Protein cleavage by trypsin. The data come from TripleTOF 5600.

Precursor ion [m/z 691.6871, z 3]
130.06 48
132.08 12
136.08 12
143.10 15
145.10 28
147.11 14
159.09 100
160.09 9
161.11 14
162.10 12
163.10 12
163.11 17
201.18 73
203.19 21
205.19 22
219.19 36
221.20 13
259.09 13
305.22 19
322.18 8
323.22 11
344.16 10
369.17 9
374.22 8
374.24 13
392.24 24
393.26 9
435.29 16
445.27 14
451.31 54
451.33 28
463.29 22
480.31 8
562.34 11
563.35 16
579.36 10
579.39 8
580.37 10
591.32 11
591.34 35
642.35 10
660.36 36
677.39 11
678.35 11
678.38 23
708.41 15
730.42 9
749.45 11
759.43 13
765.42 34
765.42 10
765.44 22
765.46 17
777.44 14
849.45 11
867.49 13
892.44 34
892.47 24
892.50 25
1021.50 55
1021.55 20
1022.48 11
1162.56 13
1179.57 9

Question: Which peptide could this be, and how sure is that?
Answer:
  [+304.2054]-SAQSVDEWTGEQK[+304.2054] 0.99

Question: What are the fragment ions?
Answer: {"Imm-W": 159.09, "b7": 1021.50, "y1": 451.31, "b4-H2O": 660.36, "b3": 591.34, "b1": 392.24, "b6": 892.47, "b4": 678.38, "b2": 463.29, "y4": 765.44, "intact tag": 305.22, "a3": 563.35, "a2": 435.29, "y3": 708.41, "b5": 777.44, "b2-H2O": 445.27, "b5-H2O": 759.43, "y5-NH3": 849.45, "y7++": 591.32, "a5": 749.45, "y4-H2O++": 374.22}

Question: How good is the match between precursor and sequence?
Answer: Calculated m/z 691.6951 implies an error of -11.6 ppm.

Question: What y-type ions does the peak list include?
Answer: y1, y3, y4 and y7.

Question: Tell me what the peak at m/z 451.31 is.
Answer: The peak at m/z 451.31 is y1: the last residue (K), charge 1+.

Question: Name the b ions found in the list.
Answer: b1, b2, b3, b4, b5, b6 and b7.